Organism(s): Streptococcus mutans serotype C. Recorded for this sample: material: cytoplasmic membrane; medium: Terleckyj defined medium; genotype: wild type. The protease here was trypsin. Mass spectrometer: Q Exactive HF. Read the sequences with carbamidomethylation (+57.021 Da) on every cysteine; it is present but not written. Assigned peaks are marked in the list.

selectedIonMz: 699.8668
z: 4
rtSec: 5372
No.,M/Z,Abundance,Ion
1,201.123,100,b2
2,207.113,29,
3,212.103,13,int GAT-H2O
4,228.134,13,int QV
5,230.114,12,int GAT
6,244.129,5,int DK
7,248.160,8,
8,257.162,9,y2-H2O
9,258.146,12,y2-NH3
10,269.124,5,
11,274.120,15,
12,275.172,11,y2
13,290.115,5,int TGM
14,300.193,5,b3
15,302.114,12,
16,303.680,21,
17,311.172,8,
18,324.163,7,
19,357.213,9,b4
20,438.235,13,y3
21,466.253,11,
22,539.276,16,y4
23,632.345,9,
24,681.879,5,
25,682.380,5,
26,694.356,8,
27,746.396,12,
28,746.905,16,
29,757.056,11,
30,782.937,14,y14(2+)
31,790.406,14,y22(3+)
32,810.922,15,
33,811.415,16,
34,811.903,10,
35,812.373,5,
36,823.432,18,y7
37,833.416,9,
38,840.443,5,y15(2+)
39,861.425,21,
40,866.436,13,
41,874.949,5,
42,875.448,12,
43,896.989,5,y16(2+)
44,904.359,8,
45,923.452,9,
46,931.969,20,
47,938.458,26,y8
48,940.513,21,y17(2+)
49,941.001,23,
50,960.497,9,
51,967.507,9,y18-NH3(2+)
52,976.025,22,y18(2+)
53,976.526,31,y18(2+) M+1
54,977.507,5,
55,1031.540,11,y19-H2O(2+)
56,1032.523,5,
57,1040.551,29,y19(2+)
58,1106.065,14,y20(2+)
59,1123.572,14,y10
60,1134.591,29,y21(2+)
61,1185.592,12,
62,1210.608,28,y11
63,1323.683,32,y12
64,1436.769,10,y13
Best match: SLVGATGMEASLDKILSGKDGQVTYQK (99%)
Theoretical neutral mass: 2795.4375 Da | Precursor error: +0.2 ppm | Intensity explained: 59% | Bonds covered: 21 of 26 | Taxon: Streptococcus mutans | Observed mass: 2795.438 Da | Residues whose order the peaks leave open: S1-L2, G18-K19, G21-V23, Q26-K27